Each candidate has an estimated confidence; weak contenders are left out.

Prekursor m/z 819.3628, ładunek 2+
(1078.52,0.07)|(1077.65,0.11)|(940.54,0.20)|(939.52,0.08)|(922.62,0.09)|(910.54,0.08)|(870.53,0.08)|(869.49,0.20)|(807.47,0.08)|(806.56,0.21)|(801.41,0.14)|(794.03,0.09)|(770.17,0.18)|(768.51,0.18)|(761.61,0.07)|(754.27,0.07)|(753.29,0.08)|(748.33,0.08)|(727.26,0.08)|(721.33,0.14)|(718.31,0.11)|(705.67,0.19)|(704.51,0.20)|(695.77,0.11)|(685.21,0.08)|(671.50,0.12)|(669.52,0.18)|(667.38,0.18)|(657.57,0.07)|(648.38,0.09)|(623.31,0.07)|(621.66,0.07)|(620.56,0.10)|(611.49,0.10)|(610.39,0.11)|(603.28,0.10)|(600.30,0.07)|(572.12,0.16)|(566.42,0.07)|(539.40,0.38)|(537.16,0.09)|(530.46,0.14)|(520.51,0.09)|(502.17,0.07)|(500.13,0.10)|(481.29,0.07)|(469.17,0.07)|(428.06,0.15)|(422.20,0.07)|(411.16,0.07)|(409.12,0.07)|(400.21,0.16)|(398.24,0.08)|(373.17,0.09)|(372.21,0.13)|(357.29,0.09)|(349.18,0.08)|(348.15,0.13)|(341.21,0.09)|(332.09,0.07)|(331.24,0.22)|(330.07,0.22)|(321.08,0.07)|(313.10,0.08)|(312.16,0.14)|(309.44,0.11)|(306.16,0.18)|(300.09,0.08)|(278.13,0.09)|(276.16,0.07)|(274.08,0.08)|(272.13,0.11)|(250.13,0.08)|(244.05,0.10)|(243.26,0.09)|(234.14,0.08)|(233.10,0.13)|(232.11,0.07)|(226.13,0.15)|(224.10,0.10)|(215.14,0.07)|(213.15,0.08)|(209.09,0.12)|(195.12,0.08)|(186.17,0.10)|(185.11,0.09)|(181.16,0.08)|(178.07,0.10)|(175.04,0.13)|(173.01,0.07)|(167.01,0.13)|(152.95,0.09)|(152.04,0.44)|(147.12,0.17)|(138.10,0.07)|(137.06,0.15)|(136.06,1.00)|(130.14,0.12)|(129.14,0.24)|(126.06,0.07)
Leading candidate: SDPYHATTGPLS(+79.97)PSK (highly likely)
PTMs: phosphorylation on S12
Formula: C68H105N18O27P
Calculated monoisotopic mass: 1636.7134 Da
Matched intensity: 31%
Cleavages seen: 4 of 14
Residues whose order the peaks leave open: S1-P3, Y4-H5, A6-S12, P13-S14
Peak annotations: 129.14 y1-H2O, 136.06 immonium Y, 147.12 y1, 175.04 a2, 185.11 b2-H2O, 272.13 a3, 300.09 b3, 331.24 y3, 400.21 y4-H3PO4, 481.29 y4-NH3, 539.40 y11-H3PO4(2+), 600.30 b5, 610.39 y6-H3PO4, 667.38 y7-H3PO4, 768.51 y8-H3PO4, 869.49 y9-H3PO4, 870.53 y9-H3PO4 13C, 940.54 y10-H3PO4, 1077.65 y11-H3PO4, 1078.52 y11-H3PO4 13C

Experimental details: Material from Mus musculus was analysed. Measured on Orbitrap Fusion Lumos. Low-resolution MS/MS; allow 0.5 m/z on fragment masses.